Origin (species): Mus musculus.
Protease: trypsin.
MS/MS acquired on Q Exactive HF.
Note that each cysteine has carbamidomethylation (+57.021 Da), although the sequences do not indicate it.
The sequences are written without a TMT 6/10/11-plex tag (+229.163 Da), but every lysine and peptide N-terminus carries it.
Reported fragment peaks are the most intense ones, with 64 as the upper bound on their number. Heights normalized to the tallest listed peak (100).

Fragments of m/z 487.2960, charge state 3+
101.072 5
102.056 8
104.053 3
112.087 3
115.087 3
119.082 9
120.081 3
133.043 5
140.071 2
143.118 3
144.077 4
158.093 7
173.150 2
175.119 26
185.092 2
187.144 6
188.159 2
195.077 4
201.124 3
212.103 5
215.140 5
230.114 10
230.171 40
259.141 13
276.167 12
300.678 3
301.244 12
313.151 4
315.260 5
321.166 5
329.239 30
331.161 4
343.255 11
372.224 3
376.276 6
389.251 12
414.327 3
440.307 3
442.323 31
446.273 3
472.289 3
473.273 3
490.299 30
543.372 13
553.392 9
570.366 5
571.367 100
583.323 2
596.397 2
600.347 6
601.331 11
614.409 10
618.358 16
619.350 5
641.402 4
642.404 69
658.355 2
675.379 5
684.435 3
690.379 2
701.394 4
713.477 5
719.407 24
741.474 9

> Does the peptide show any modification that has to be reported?
None.

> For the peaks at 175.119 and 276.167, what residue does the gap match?
The peaks are 101.048 apart, matching threonine (T) with residue mass 101.048.

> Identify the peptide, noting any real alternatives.
VLEAVTQTLTR
Est. probability: 0.99
Lower-ranked matches: none found

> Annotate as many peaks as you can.
101.07 imm. Q; 102.06 imm. E; 112.09 imm. R-NH3; 158.09 y1-NH3; 175.12 y1; 187.14 internal TL-CO; 201.12 internal VT; 212.10 internal TQ-H2O; 215.14 internal TL; 230.11 internal TQ; 230.17 whole tag; 259.14 y2-NH3; 276.17 y2; 300.68 y5-H2O++; 301.24 a1; 313.15 internal TQT-H2O; 329.24 b1; 331.16 internal TQT; 372.22 y3-NH3; 389.25 y3; 414.33 a2; 442.32 b2; 472.29 y4-H2O; 473.27 y4-NH3; 490.30 y4; 543.37 a3; 571.37 b3; 600.35 y5-H2O; 601.33 y5-NH3; 614.41 a4; 618.36 y5; 642.40 b4; 701.39 y6-H2O; 713.48 a5; 719.41 y6; 741.47 b5

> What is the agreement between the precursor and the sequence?
The expected m/z is 487.2942, making the error +3.6 ppm.

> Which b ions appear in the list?
b1, b2, b3, b4 and b5.